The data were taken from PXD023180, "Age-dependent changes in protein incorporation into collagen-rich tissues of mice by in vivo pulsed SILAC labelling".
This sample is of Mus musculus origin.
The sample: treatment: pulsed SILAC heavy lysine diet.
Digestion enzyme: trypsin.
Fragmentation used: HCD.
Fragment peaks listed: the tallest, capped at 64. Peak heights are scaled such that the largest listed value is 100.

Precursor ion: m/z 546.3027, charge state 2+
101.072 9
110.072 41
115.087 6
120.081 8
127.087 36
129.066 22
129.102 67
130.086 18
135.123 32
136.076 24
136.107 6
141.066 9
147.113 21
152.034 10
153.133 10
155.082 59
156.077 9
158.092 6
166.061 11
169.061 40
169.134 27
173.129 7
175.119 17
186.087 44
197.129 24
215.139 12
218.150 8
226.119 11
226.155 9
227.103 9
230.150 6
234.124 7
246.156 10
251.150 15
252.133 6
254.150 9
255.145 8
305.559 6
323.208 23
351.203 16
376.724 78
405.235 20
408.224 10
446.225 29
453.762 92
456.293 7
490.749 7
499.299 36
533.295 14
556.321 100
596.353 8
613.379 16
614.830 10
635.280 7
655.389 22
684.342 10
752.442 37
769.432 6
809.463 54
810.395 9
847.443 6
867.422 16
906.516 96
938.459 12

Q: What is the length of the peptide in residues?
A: 12 amino acid residues.

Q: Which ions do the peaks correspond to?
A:
175.12	y1+
499.30	y5+
556.32	y6+
655.39	y7+
752.44	y8+
376.72	y8++
809.46	y9+
405.24	y9++
906.52	y10+
453.76	y10++
186.09	b2+
169.06	b2-NH3+
158.09	a2+
255.15	a3+
127.09	internal PG-CO
129.07	internal AG
155.08	internal PG
169.13	internal PV-CO
197.13	internal PV
226.12	internal QP
252.13	internal PGP
254.15	internal GPV
351.20	internal PGPV
408.22	internal PGPVG
101.07	imm Q

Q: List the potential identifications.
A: GQPGPVGPAGVR, almost certain, 99%

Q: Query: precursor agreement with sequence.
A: Compared with the calculated m/z (546.3014), the error amounts to +2.3 ppm.

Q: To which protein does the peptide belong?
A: Collagen alpha-2(I) chain (Col1a2, Q01149), residues 1075 to 1086.

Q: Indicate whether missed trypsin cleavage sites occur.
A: None present.